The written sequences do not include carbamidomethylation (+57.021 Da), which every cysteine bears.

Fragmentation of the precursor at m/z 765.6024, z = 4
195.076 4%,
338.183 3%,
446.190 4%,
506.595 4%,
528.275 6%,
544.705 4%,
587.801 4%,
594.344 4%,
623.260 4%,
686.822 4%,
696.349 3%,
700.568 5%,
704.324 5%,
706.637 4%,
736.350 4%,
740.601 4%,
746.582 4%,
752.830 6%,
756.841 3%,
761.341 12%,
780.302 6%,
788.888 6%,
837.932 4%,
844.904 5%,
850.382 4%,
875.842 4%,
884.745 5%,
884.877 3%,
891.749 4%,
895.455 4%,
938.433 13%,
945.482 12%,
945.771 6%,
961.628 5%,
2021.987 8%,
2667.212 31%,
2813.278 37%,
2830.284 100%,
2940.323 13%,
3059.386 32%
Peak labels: {"y25": 2830.284, "y25-17": 2813.278, "precursor": 3059.386, "y24": 2667.212, "y26-18": 2940.323, "y9": 945.482, "precursor-17(4+)": 761.341, "y19": 2021.987, "y10-18(2+)": 528.275, "y16(2+)": 844.904, "y11(2+)": 587.801, "y14(3+)": 506.595, "y13-17(2+)": 686.822, "y2": 338.183}
Candidates:
#1 TQYSEEYHSFVNGQNTTQGGTHLAAYR 90%
PTMs: none
Theoretical neutral mass: 3058.3805 Da
Explained intensity: 69%
Precursor neutral mass: 3058.380 Da
Order not fixed by the main ion series: T1-Q2, S4-H8, S9-V11, N12-G13, Q14-T16, T17-Q18, G19-A25, Y26-R27

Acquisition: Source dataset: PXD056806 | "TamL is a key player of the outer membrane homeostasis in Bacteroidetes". Sample from Flavobacterium johnsoniae. Conditions of this sample: medium: CYE medium. Proteolytic enzyme: trypsin. Spectrometer: timsTOF Pro.